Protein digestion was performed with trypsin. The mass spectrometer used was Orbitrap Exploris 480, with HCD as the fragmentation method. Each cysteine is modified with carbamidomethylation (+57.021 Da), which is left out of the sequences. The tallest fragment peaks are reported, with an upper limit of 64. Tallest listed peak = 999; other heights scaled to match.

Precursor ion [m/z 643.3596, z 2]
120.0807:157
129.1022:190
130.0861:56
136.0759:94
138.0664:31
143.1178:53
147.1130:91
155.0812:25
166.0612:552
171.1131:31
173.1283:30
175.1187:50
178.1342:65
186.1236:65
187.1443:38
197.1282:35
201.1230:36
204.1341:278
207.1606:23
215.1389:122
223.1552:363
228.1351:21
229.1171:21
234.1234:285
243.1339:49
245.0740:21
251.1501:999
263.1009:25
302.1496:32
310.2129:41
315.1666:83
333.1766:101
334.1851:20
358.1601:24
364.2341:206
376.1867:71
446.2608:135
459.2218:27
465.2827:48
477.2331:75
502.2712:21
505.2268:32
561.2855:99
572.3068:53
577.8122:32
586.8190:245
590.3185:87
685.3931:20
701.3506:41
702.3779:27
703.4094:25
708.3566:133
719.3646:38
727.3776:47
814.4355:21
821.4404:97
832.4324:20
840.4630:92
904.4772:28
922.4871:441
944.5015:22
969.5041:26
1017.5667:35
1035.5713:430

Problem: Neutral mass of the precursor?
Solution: 1284.705 Da [(m/z − 1.00728) × 2].

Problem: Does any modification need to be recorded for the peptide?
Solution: No, none to report.

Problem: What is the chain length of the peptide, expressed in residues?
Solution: A total of 11 residues.

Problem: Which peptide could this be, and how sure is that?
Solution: IHITLFDLEGK
Conf.: 99%

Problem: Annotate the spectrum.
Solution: {"imm(F)": 120.0807, "y1-H2O": 129.1022, "y1-NH3": 130.0861, "y1": 147.1130, "y2-H2O": 186.1236, "int(IT-CO)": 187.1443, "int(IT-H2O)": 197.1282, "int(DL-CO)": 201.1230, "y2": 204.1341, "int(IT)": 215.1389, "a2": 223.1552, "int(DL)": 229.1171, "int(LE)": 243.1339, "b2": 251.1501, "int(FD)": 263.1009, "y3-H2O": 315.1666, "y3": 333.1766, "int(DLE)": 358.1601, "b3": 364.2341, "int(LFD)": 376.1867, "y4": 446.2608, "b4": 465.2827, "int(TLFD)": 477.2331, "int(FDLE)": 505.2268, "y5": 561.2855, "y10-H2O 2+": 577.8122, "y10 2+": 586.8190, "y6": 708.3566, "y7": 821.4404, "b7": 840.4630, "y8-H2O": 904.4772, "y8": 922.4871, "y9-H2O": 1017.5667, "y9": 1035.5713}

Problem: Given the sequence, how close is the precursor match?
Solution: Taking 643.3612 as the calculated m/z, the error equals -2.4 ppm.

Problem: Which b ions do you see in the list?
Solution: b2, b3, b4 and b7.

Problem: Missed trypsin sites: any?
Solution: No missed cleavages.